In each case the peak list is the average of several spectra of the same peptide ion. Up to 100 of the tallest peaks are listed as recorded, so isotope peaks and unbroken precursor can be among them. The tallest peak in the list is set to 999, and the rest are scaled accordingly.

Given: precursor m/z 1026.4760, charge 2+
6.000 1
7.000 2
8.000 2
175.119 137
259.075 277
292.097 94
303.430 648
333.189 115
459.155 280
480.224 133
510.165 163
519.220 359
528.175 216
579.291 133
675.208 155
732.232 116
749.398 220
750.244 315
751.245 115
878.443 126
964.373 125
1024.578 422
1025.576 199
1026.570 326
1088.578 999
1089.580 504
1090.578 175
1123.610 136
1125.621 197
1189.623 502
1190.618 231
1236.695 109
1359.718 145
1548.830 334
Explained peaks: y1 +R (175.12) | y3 +GT (333.19) | y4 +M(ox) (480.22) | y5 +V (579.29) | y7 +GL (749.40) | y8 +E (878.44) | y10 +PL (1088.58) | y11 +T (1189.62) | y13 +GL (1359.72) | b4 (459.16) | b7 +SM(ox)G (750.24) | b9 +LT (964.37) | y10-CH4SO (1024.58) | y11-CH4SO (1125.62) | b5-H2O (528.18) | b6-H2O (675.21) | b7-H2O (732.23) | int. SM(ox)G (292.10) | b7 iso1 (751.25) | y10-CH4SO iso1 (1025.58) | y10 iso1 (1089.58) | y10 iso2 (1090.58) | y11 iso1 (1190.62)
Putative peptide: C(pyrocam)VDTSM(ox)GLTPLEGLVM(ox)GTR
P(correct): 0.99
Calculated monoisotopic mass: 2050.9374 Da; Share of listed intensity explained: 71%; Protein match: Acetate kinase (ackA, P0A6A3); Residues: 225-243; Taxon: Escherichia coli; Order taken from the database: C1-T4, S5-M6, P10-L11, G13-L14, G17-T18

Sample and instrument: Species: Escherichia coli. Fragmentation was carried out by HCD.